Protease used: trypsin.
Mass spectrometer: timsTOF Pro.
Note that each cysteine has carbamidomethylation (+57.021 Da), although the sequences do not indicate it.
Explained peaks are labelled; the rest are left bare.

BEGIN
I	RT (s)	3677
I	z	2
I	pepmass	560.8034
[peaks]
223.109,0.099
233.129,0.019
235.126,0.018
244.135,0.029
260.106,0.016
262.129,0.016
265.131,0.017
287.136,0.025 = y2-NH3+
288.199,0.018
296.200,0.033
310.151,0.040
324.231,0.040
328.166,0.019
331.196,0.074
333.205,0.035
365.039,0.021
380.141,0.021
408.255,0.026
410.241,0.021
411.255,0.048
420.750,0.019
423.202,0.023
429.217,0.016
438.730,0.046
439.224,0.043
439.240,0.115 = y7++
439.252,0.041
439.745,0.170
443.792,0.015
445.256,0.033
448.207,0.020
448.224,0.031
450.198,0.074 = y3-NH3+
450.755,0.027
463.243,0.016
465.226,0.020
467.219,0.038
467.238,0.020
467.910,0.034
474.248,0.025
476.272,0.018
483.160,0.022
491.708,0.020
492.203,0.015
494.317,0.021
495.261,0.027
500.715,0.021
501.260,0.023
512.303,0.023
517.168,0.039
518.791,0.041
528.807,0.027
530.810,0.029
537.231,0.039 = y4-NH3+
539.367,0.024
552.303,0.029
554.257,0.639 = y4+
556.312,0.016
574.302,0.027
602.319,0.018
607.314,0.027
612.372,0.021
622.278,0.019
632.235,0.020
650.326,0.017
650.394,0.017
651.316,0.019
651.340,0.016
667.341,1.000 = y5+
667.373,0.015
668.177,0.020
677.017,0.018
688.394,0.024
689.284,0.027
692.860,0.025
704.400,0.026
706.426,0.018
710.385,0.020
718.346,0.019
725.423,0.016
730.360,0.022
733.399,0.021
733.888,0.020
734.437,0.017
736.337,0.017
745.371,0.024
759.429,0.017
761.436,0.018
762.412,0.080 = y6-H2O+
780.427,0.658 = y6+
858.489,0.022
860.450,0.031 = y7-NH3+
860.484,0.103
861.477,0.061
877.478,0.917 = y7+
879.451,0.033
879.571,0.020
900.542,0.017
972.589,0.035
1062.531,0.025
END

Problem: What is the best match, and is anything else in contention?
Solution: SGVPLISYER (confidence 99%)

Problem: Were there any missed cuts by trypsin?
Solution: None present.

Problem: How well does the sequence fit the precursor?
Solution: Taking 560.8035 as the calculated m/z, the error equals -0.2 ppm.